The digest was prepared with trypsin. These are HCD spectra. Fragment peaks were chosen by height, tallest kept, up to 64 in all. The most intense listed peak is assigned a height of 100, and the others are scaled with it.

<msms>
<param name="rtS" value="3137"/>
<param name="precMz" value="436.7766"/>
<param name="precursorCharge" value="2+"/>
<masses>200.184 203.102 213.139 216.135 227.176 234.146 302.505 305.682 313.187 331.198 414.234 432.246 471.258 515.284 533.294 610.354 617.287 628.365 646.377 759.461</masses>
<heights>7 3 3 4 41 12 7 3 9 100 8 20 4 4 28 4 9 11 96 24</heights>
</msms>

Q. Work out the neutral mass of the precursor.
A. By the relation M = (m/z − 1.00728) × 2, M is 871.539 Da.

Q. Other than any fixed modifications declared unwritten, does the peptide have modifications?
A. The answer is no.

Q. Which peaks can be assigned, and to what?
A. 234.15 y2 +SK, 331.20 y3 +P, 432.25 y4 +T, 533.29 y5 +T, 646.38 y6 +L, 759.46 y7 +L, 227.18 b2 +LL, 216.14 y2-H2O, 313.19 y3-H2O, 414.23 y4-H2O, 515.28 y5-H2O, 628.37 y6-H2O, 203.10 internal-TT

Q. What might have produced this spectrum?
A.
1. LLLTTPSK [confident]

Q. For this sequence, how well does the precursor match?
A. Computed m/z 436.7762, giving +0.9 ppm error.